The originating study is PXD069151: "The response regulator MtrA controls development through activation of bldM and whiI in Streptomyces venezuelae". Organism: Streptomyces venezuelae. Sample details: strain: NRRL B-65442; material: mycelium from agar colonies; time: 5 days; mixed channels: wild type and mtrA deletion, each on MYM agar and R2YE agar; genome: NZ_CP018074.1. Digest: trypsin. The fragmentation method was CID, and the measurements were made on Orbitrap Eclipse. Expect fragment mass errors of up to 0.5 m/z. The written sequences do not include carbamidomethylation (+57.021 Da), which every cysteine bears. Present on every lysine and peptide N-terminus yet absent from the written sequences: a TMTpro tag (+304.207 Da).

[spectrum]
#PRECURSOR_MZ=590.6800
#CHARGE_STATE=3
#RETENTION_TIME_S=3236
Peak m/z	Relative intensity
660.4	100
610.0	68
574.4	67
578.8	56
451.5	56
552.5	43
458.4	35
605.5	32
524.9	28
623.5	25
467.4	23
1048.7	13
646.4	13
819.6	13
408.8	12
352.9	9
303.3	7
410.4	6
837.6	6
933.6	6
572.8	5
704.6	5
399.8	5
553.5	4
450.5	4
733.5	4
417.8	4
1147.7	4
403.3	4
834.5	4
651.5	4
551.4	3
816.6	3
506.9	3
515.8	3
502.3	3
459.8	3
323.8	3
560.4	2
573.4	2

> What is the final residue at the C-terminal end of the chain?
Lysine, written K.

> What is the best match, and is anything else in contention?
NQVSTVDVATK
Assignment confidence: secure, 99%
Next best: n/a

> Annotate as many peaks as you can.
{"y1": 451.5, "y2": 552.5, "y3": 623.5, "y5": 837.6, "b3": 646.4, "b4": 733.5, "b5": 834.5, "b5²⁺": 417.8, "b6": 933.6, "b6²⁺": 467.4, "b7": 1048.7, "b7²⁺": 524.9, "b8": 1147.7, "b8²⁺": 574.4, "b9²⁺": 610.0, "b10²⁺": 660.4, "y3-H2O": 605.5, "y4-H2O": 704.6, "y4-H2O²⁺": 352.9, "y5-H2O": 819.6, "y5-H2O²⁺": 410.4, "y6-H2O²⁺": 459.8, "b5-H2O": 816.6, "b5-H2O²⁺": 408.8, "b6-H2O²⁺": 458.4, "b7-H2O²⁺": 515.8, "b10-H2O²⁺": 651.5, "y2 M+1": 553.5}

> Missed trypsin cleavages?
It has none.

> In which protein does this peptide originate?
L,D-TPase catalytic domain-containing protein (DEJ46_14415, A0A5P2ATG8), residues 256 to 266.